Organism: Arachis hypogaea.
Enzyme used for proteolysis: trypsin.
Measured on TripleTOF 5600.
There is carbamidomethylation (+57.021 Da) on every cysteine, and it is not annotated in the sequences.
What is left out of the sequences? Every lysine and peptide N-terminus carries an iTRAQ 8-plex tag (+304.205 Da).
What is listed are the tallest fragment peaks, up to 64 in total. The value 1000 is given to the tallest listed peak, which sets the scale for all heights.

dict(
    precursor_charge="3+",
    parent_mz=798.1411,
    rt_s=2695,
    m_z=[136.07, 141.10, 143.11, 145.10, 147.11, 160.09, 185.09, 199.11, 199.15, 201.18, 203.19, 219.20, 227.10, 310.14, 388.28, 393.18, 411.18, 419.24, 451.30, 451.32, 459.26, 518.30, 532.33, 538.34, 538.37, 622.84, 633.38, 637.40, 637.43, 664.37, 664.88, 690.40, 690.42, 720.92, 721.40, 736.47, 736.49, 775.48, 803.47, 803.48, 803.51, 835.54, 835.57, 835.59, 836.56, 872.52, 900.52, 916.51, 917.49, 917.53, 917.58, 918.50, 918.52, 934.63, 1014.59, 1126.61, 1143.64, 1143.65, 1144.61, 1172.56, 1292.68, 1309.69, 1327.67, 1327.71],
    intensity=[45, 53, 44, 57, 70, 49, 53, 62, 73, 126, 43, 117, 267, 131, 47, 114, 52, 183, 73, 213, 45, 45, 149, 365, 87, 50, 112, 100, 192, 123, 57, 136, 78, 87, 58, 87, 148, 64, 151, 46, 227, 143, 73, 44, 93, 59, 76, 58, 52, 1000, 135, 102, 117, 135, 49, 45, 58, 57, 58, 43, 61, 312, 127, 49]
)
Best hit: NITGLNPETTLVVVVSK (prob. 0.99)
Chemical formula: C93[13C]14H186N26[15N]2O32; Calculated monoisotopic mass: 2391.4198 Da; Precursor error: -7.7 ppm; Explained intensity: 39%; Bonds covered: 13 of 16; Order not shown by the fragments: N1-I2, T9-L11
Fragment matches: 451.32 (y1) | 538.34 (y2) | 637.43 (y3) | 736.49 (y4) | 835.57 (y5) | 934.63 (y6) | 532.33 (b2) | 633.38 (b3) | 690.40 (b4) | 803.48 (b5) | 917.53 (b6) | 1014.59 (b7) | 1143.64 (b8) | 900.52 (b6-NH3) | 1126.61 (b8-NH3) | 1327.71 (b10-H2O)